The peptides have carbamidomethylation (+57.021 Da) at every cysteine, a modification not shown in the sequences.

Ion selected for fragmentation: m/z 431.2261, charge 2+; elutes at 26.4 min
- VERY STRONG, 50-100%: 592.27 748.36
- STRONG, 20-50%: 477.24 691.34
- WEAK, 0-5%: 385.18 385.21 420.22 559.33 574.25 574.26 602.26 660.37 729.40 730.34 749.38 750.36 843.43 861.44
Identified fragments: 420.22 is y4, 477.24 is y5 +G, 592.27 is y6 +D, 691.34 is y7 +V, 748.36 is y8 +G, 385.21 is b4, 574.26 is y6-H2O, 730.34 is y8-H2O, 861.44 is prec
Candidates:
1) IGVDGSGTR - secure, 99%
Modifications: none
Molecular formula: C34H60N12O14
Calculated mass: 860.4352 Da
Precursor error: +2.8 ppm
Explained intensity: 93%
Order not fixed by the main ion series: S6-R9

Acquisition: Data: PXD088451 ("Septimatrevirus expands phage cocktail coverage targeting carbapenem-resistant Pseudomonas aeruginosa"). Protein digestion was performed with trypsin. For these measurements the instrument was timsTOF HT.